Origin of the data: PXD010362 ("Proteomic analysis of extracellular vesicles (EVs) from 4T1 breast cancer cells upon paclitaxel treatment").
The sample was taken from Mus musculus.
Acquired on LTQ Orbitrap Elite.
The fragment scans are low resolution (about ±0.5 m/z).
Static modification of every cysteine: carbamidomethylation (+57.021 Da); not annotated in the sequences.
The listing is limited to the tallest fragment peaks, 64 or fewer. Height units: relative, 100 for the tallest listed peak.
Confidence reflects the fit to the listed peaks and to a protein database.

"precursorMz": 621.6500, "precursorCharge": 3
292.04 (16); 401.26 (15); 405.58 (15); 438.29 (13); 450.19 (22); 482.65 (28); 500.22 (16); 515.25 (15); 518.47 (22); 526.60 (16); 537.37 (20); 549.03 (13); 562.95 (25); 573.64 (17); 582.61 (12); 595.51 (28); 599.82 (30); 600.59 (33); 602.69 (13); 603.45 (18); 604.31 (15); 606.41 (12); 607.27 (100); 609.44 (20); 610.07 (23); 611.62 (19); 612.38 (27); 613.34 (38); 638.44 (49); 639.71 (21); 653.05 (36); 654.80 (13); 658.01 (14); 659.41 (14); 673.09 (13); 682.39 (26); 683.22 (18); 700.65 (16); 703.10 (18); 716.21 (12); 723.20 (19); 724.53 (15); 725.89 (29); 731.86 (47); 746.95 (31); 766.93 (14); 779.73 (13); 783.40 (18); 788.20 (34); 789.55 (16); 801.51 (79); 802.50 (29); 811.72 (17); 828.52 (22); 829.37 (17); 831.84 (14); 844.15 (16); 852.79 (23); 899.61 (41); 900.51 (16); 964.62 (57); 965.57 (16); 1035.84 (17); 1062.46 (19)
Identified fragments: y3 (438.29); y4 (537.37); y5 (638.44); y6 (801.51); y6++ (401.26); y7 (964.62); y8++ (518.47); y9++ (582.61); y12++ (746.95); b4 (500.22); b7 (828.52); b8 (899.61); b5 or b10++ (613.34); y11++ or b6-H2O (682.39); y6 isotope (802.50); b8 isotope (900.51); y7 isotope (965.57)
Top hit: (pyro)-QMKEISQAYYTVYKK [secure]
Modifications: cyclisation to pyroglutamate on the N-terminus
Monoisotopic mass: 1861.9284 Da
Intensity explained: 33%
Cleavages seen: 9 of 14
Protein match: Annexin A3 (Anxa3, O35639)
Organism: Mus musculus